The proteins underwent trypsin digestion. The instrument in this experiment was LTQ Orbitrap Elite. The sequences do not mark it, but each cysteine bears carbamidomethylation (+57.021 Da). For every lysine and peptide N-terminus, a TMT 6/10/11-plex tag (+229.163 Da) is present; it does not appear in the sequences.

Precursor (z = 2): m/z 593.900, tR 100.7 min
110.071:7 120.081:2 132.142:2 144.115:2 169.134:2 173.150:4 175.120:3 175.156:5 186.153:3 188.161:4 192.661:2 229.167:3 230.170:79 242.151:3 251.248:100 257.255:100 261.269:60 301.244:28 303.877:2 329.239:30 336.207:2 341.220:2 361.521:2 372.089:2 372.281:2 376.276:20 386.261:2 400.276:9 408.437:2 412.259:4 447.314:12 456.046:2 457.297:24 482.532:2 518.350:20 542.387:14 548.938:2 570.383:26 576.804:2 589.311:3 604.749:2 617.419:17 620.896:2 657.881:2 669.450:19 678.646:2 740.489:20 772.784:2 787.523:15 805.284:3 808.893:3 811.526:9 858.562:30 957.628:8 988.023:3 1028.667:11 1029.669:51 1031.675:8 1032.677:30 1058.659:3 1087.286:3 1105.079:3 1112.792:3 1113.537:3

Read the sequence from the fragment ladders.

The 2+ precursor ion, m/z 593.900, has neutral mass 1185.785 Da.

Here is the y series, read from the C-terminus and starting from water plus a proton (19.018):
y1 376.276: +357.258 = K(+229.16)
y2 447.314: +71.038 = A
y3 518.350: +71.036 = A
y4 617.419: +99.069 = V
y6 787.523: +170.104 = a gap consistent with A + V, or G + L/I
y7 858.562: +71.039 = A
The whole peptide (MH+) lies 328.23 above the last y ion, matching V with the terminal +229.16

Here is the b series, read from the N-terminus and starting from a proton (1.007):
b1 329.239: +328.232 = V with the terminal +229.16
b2 400.276: +71.037 = A
b3 457.297: +57.021 = G
b4 570.383: +113.086 = L/I
b5 669.450: +99.067 = V
b6 740.489: +71.039 = A
b7 811.526: +71.037 = A
The last b ion falls 357.26 short of MH+ minus water, which corresponds to K(+229.16)

The spectrum is assigned to VAGIVAAK, calculated mass 1185.785 Da. Caveat: nothing in these steps tells L from I.

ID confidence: high
Peaks accounted for: y1 at 376.276, y2 at 447.314, y3 at 518.350, y4 at 617.419, y6 at 787.523, y7 at 858.562, b1 at 329.239, b2 at 400.276, b3 at 457.297, b4 at 570.383, b5 at 669.450, b6 at 740.489, b7 at 811.526, a1 at 301.244, a2 at 372.281, a4 at 542.387, int. AGI at 242.151, int. AGIV at 341.220, cleaved tag at 230.170